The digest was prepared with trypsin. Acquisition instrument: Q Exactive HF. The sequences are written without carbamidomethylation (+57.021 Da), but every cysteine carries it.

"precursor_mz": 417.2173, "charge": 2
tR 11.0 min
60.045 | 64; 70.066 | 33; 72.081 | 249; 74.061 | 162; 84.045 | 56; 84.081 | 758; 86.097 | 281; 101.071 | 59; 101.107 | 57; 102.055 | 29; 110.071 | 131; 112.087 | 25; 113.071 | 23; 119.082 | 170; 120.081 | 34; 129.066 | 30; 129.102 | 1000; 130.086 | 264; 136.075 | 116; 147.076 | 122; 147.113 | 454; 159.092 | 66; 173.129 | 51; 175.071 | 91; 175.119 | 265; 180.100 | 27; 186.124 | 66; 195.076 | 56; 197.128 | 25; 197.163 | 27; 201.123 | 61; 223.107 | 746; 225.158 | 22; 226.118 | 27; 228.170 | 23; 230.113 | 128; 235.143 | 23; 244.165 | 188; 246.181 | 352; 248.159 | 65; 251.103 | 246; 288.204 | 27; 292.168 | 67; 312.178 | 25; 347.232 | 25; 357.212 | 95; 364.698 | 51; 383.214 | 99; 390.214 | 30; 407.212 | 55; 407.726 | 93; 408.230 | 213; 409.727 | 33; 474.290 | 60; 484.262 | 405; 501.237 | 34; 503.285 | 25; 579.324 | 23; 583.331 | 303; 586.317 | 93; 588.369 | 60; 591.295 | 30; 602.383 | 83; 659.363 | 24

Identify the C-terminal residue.
Arginine, written R.

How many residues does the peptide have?
Its length is 7 residues.

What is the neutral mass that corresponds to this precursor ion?
From (m/z − 1.00728) × 2 we get 832.420 Da.

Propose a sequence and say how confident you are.
SYVTAHR
Est. probability: 95%
Alternatives: n/a

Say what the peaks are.
a1 at 60.045, imm V at 72.081, imm T at 74.061, imm H at 110.071, imm R-NH3 at 112.087, imm Y at 136.075, y1 at 175.119, a2 at 223.107, b2 at 251.103, y5^2+ at 292.168, y2 at 312.178, y6-H2O^2+ at 364.698, y3 at 383.214, y4 at 484.262, y5 at 583.331

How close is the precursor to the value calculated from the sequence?
Compared with the calculated m/z (417.2169), the error amounts to +1.1 ppm.

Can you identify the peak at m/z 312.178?
At m/z 312.178 the ion is y2, which denotes the last 2 residues (HR), charge 1+.

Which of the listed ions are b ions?
b2.